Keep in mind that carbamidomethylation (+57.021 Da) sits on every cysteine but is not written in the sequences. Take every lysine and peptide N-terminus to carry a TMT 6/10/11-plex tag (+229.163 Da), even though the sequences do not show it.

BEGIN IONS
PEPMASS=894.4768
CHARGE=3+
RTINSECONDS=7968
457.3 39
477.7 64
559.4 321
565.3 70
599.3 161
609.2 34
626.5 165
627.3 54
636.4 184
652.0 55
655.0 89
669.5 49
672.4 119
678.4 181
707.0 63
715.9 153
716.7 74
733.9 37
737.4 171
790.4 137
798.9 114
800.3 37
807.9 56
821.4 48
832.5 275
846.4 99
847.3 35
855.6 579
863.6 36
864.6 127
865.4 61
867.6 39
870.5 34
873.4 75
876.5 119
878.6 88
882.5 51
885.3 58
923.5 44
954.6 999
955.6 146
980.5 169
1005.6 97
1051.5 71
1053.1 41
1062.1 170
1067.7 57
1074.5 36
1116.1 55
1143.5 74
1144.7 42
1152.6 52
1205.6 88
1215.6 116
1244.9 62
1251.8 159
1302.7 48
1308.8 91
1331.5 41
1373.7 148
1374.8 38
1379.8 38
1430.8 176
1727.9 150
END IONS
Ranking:
1. MTSSPVGPGTASAGPSLPGGALPTSVR (prob. 0.90)
Chemical formula: C112[13C]4H194N31[15N]O38S
Calculated monoisotopic mass: 2680.4057 Da
Matched intensity: 68%
Bonds covered: 11 of 26
Precursor neutral mass: 2680.409 Da
Annotated peaks:
559.4	y5
626.5	y13++
636.4	b4
655.0	y14++
672.4	y6
678.4	b13-H2O++
707.0	b14-H2O++
715.9	b14++
733.9	y16++
798.9	b16-H2O++
807.9	b16++
832.5	b6
855.6	b17-H2O++
864.6	b17++
954.6	y10
955.6	y10 M+1
1005.6	b21++
1053.1	b22-H2O++
1062.1	b22++
1067.7	y11
1144.7	b10
1215.6	b11
1251.8	y13
1302.7	b12
1308.8	y14
1373.7	b13
1374.8	b13 M+1
1379.8	y15
1430.8	b14
1727.9	b17

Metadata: The origin of the sample is Homo sapiens. Sample conditions: run type: fraction series; strain: Jurkat; material: cells; health: T-cell acute lymphoblastic leukemia cell line; time: 4 hours; tmt channels: vehicle (DMSO) x3, ALV1 1 µM, ALV2 1 µM; fraction: 8. Cleaved with trypsin. Data were collected with CID fragmentation on Orbitrap Fusion Lumos. The fragment scans are low resolution (about ±0.5 m/z).